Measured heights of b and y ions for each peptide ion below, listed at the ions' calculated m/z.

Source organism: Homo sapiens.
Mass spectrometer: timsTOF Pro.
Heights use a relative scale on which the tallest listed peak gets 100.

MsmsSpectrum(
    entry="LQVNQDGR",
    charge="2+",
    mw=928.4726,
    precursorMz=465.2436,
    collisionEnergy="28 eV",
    mz_array=[242.150, 347.167, 475.226, 589.269, 688.337, 816.396],
    intensity_array=[35, 37, 12, 100, 87, 33],
    label=["b2", "y3", "y4", "y5", "y6", "y7"]
)

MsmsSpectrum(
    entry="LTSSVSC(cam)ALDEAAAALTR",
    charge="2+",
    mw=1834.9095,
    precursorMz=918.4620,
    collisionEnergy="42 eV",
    mz_array=[389.251, 460.288, 602.362, 673.399, 802.442, 917.469, 919.455, 1030.553, 1101.590, 1261.620, 1348.653, 1447.673],
    intensity_array=[69, 9, 78, 78, 50, 54, 100, 57, 46, 50, 20, 43],
    label=["y3", "y4", "y6", "y7", "y8", "y9", "b9", "y10", "y11", "y12", "y13", "b15"]
)

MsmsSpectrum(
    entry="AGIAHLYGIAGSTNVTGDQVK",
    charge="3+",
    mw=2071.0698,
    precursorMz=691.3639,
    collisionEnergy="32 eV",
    mz_array=[242.150, 392.211, 450.246, 481.251, 489.267, 512.782, 546.288, 563.330, 588.796, 606.822, 647.336, 663.844, 713.378, 726.393, 746.404, 755.381, 783.415, 860.447, 896.499, 961.495, 963.489, 967.536, 1024.557, 1048.527, 1105.548, 1111.589, 1176.585, 1326.680],
    intensity_array=[26, 34, 24, 40, 22, 26, 28, 23, 36, 23, 67, 30, 27, 30, 39, 29, 40, 39, 100, 13, 14, 27, 27, 15, 22, 5, 13, 12],
    label=["b3", "b8++", "b5", "y9++", "y4", "b11++", "y5", "b6", "y12++", "b13++", "y6", "b14++", "b15++", "b7", "y7", "y15++", "b8", "y8", "b9", "y9", "b20++", "b10", "b11", "y10", "y11", "b12", "y12", "b14"]
)

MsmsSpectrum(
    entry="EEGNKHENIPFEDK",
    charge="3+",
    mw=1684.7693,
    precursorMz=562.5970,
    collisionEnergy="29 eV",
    mz_array=[262.140, 318.155, 391.182, 469.702, 526.244, 538.251, 635.304, 695.311, 712.826, 714.349, 748.388, 824.353, 862.430, 938.396, 991.473, 1128.532],
    intensity_array=[39, 34, 40, 62, 38, 38, 100, 29, 44, 64, 23, 30, 49, 43, 27, 35],
    label=["y2", "y5++", "y3", "b8++", "b9++", "y4", "y5", "b6", "b12++", "y12++", "y6", "b7", "y7", "b8", "y8", "y9"]
)

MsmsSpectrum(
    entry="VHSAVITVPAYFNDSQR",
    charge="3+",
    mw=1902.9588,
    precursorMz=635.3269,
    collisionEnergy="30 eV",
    mz_array=[237.135, 354.706, 390.210, 395.204, 494.272, 505.237, 549.254, 607.356, 619.279, 700.372, 708.404, 766.348, 801.402, 807.472, 929.411, 1000.448, 1097.501],
    intensity_array=[32, 83, 83, 73, 44, 66, 100, 63, 65, 43, 67, 70, 87, 48, 79, 46, 40],
    label=["b2", "b7++", "y3", "b4", "b5", "y4", "y9++", "b6", "y5", "b13++", "b7", "y6", "b15++", "b8", "y7", "y8", "y9"]
)

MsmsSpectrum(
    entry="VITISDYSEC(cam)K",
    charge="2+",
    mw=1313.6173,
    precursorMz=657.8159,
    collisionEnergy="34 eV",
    mz_array=[307.143, 314.207, 436.186, 523.218, 629.350, 686.281, 792.414, 801.308, 888.340, 1001.424, 1102.472, 1215.556],
    intensity_array=[64, 77, 32, 25, 18, 83, 23, 53, 94, 56, 100, 22],
    label=["y2", "b3", "y3", "y4", "b6", "y5", "b7", "y6", "y7", "y8", "y9", "y10"]
)

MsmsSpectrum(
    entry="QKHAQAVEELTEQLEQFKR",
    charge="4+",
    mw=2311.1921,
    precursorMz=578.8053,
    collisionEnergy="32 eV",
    mz_array=[394.220, 446.735, 450.282, 578.341, 589.812, 593.315, 646.354, 664.353, 707.383, 763.421, 803.415, 820.468, 892.464, 948.526, 1005.500, 1092.574],
    intensity_array=[100, 89, 85, 50, 64, 50, 37, 21, 72, 62, 38, 61, 28, 55, 36, 43],
    label=["b3", "b8++", "y3", "y4", "y9++", "b5", "y10++", "b6", "y5", "b7", "b14++", "y6", "b8", "y7", "b17++", "y18++"]
)

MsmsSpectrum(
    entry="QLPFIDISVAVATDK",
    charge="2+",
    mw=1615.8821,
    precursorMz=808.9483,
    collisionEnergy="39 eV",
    mz_array=[242.150, 339.203, 363.187, 434.225, 533.293, 703.398, 790.430, 903.515, 1018.542, 1131.626],
    intensity_array=[87, 100, 74, 64, 82, 68, 34, 10, 52, 28],
    label=["b2", "b3", "y3", "y4", "y5", "y7", "y8", "y9", "y10", "y11"]
)

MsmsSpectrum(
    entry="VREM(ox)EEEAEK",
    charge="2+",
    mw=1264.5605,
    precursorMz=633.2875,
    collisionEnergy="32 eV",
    mz_array=[347.193, 385.219, 532.255, 661.297, 790.340, 919.383, 990.420, 1119.462],
    intensity_array=[100, 53, 78, 58, 42, 50, 35, 44],
    label=["y3", "b3", "b4", "b5", "b6", "b7", "b8", "b9"]
)

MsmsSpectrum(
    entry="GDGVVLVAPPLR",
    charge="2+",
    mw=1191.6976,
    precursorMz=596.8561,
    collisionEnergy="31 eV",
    mz_array=[329.146, 428.214, 482.309, 541.298, 553.346, 652.414, 765.498, 864.567],
    intensity_array=[45, 96, 82, 100, 64, 100, 55, 44],
    label=["b4", "b5", "y4", "b6", "y5", "y6", "y7", "y8"]
)

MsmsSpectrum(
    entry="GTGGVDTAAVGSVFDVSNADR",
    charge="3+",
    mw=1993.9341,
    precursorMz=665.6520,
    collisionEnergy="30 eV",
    mz_array=[487.215, 583.775, 730.337, 812.384, 829.405, 890.429, 1072.527],
    intensity_array=[100, 61, 7, 69, 48, 7, 41],
    label=["b6", "y11++", "b9", "y16++", "b10", "y18++", "b13"]
)

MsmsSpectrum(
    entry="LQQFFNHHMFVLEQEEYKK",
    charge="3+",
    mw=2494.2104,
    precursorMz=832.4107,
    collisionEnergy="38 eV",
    mz_array=[438.271, 526.757, 567.314, 592.277, 664.345, 715.345, 771.887, 790.893, 824.415, 859.422, 900.438, 953.457, 989.978, 1063.512, 1066.542, 1127.541, 1165.610, 1312.678],
    intensity_array=[67, 87, 66, 49, 38, 53, 51, 65, 85, 100, 98, 35, 44, 30, 53, 49, 32, 21],
    label=["y3", "b8++", "y4", "b9++", "b5", "b11++", "b12++", "y12++", "y6", "y13++", "b14++", "y7", "y15++", "y16++", "y8", "y17++", "y9", "y10"]
)

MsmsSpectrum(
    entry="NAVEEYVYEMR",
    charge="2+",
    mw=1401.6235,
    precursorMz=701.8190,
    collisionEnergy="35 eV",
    mz_array=[285.156, 306.159, 414.198, 435.202, 543.241, 598.265, 697.334, 706.304, 805.373, 860.397, 989.440, 1118.482, 1217.551, 1288.588],
    intensity_array=[61, 39, 43, 73, 49, 89, 60, 36, 26, 45, 100, 90, 34, 16],
    label=["b3", "y2", "b4", "y3", "b5", "y4", "y5", "b6", "b7", "y6", "y7", "y8", "y9", "y10"]
)